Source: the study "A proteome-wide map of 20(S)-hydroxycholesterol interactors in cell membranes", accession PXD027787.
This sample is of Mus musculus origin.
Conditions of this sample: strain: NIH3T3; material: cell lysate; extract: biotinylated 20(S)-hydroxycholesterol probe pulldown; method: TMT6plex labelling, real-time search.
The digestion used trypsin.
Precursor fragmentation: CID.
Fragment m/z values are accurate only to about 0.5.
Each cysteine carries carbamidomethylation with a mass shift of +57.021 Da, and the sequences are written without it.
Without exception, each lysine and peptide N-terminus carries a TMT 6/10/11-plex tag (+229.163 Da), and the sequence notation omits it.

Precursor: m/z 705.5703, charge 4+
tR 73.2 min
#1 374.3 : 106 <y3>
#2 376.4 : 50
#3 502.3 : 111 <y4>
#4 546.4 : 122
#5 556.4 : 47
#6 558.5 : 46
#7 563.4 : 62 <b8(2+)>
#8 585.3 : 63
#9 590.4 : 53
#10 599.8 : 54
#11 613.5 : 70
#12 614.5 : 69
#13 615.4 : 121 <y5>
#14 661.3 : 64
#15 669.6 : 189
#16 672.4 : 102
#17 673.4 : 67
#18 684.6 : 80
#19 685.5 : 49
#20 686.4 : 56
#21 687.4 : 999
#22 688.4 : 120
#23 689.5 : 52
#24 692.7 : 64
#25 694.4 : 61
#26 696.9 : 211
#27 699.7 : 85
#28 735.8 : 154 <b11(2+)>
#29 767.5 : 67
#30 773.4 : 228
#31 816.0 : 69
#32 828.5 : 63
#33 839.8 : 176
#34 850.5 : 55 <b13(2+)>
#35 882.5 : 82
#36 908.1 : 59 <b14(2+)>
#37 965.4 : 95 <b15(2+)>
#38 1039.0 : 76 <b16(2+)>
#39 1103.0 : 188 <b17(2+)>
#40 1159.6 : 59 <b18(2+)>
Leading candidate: RPSPDDDLTDEDNDDM(+15.99)QLQAQR 0.90
Molecular formula: C109[13C]4H180N33[15N]O48S
Monoisotopic mass: 2818.2514 Da
Error: +0.2 ppm
Matched intensity: 24%
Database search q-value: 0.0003
From protein: E3 ubiquitin-protein ligase NEDD4 (Nedd4, P46935)